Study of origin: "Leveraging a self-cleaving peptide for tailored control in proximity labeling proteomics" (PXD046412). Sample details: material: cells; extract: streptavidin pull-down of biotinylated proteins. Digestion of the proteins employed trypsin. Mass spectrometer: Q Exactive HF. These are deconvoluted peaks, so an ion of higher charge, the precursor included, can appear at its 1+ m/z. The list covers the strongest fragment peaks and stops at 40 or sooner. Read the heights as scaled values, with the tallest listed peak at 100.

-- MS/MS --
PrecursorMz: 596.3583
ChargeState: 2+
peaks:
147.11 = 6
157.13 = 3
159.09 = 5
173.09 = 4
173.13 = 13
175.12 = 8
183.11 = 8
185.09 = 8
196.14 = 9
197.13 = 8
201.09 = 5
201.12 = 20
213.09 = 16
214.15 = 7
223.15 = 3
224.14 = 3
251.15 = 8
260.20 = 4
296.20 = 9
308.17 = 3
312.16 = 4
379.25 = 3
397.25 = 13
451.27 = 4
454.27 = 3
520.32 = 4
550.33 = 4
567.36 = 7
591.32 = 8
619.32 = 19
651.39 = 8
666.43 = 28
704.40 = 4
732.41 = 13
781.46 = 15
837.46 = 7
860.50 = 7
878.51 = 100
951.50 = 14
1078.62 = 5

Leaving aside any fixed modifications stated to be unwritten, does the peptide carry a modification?
No, nothing to report.

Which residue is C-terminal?
The residue is lysine (K).

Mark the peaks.
147.11 is y1 +K; 260.20 is y2 +L; 397.25 is y3 +H; 567.36 is y5 +GL; 666.43 is y6 +V; 781.46 is y7 +D; 878.51 is y8 +P; 1078.62 is y10 +SI; 201.12 is b2 +IS; 379.25 is y3-H2O; 550.33 is y5-NH3; 860.50 is y8-H2O; 183.11 is b2-H2O; 296.20 is b3-H2O; 173.13 is a2; 185.09 is internal-PD-CO; 213.09 is internal-PD; 223.15 is internal-LH-CO; 251.15 is internal-LH; 308.17 is internal-GLH; 312.16 is internal-PDV; 619.32 is internal-PDVGLH

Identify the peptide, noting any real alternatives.
ISIPDVGLHLK (99%)

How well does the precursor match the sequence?
Theoretical m/z = 596.3584, thus error = -0.2 ppm.

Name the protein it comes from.
Neuroblast differentiation-associated protein AHNAK (AHNAK, Q09666), residues 1451 to 1461.